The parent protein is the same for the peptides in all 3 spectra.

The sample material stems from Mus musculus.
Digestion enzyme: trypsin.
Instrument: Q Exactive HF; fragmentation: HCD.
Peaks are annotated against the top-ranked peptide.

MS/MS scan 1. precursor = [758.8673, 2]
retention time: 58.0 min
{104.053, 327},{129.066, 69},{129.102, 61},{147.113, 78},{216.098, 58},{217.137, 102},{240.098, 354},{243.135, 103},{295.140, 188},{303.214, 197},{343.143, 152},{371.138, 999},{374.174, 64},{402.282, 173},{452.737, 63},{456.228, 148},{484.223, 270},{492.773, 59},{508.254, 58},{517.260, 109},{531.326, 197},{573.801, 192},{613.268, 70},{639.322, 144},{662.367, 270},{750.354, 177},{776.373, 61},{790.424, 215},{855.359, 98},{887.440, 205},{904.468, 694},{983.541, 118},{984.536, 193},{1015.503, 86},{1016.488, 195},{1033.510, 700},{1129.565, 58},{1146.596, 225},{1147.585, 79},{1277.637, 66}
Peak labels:
y1 +K 147.113
y2 +R 303.214
y3 +V 402.282
y4 +E 531.326
y5 +M 662.367
y6 +Q 790.424
y7 +N 904.468
y7^2 452.737
y8 +E 1033.510
y8^2 517.260
y9 +L 1146.596
y9^2 573.801
y10 +M 1277.637
y10^2 639.322
b2 +(pyro)-QQ 240.098
b3 +M 371.138
b4 +L 484.223
b5 +E 613.268
b7 +NQ 855.359
y1-18 129.102
y7-17 887.440
y8-18 1015.503
y8-17 1016.488
y8-18^2 508.254
y9-17 1129.565
a3 343.143
a4 456.228
p-17^2 750.354
internal-LE 243.135
internal-MLE 374.174
imm. M 104.053
Peptide: (pyro)-QQMLENQMEVRK
Assignment confidence: 99%
Also possible: none found

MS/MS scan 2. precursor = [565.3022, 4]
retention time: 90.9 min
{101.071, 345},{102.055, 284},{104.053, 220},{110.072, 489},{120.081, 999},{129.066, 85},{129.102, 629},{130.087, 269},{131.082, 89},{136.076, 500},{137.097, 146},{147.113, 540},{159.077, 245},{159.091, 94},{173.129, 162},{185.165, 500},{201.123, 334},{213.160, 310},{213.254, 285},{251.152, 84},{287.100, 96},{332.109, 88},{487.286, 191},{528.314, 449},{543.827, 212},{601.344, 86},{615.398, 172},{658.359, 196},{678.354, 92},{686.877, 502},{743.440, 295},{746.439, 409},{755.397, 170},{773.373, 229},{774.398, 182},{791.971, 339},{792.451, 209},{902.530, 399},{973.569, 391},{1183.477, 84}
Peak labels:
y1 +K 147.113
y5 615.398
y6 +M 746.439
y8 +GV 902.530
y9 +A 973.569
y9^2 487.286
y10^2 +L 543.827
y11^2 +D 601.344
y12^2 +N 658.359
y13^2 +G 686.877
b2 +VI 213.160
b7 773.373
y1-18 129.102
y1-17 130.087
a2 185.165
internal-AG 129.066
internal-GND 287.100
imm. Q 101.071
imm. E 102.055
imm. M 104.053
Peptide: VIESTQDLGNDLAGVMALQRK
Assignment confidence: 99%
Also possible: none found

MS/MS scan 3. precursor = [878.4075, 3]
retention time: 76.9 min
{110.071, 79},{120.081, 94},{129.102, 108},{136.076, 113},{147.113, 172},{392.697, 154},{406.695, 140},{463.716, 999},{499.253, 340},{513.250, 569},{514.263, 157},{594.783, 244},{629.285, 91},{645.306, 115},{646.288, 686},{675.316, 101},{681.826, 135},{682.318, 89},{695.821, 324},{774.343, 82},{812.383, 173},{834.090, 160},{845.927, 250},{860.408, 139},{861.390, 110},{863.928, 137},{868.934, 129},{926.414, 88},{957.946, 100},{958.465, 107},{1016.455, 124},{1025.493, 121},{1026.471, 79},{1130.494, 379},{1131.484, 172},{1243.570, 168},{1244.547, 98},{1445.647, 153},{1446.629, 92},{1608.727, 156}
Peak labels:
y1 +K 147.113
y4 +GFY 514.263
y5 +M 645.306
y6 +E 774.343
y8 +NQ 1016.455
y9 +N 1130.494
y10 +I 1243.570
y12 +CV 1445.647
y13 +Y 1608.727
b6 675.316
b7 +H 812.383
b7^2 406.695
b8 +N 926.414
b8^2 463.716
b9 +V 1025.493
b9^2 513.250
b10^2 +Y 594.783
b11^2 +C 646.288
b12^2 +V 695.821
y1-18 129.102
imm. H 110.071
imm. F 120.081
imm. Y 136.076
Peptide: ASSRSWHNVYCVINNQEMGFYK
Assignment confidence: 99%
Also possible: none found

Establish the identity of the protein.
Spectrin beta chain, non-erythrocytic 1 (Sptbn1, Q62261).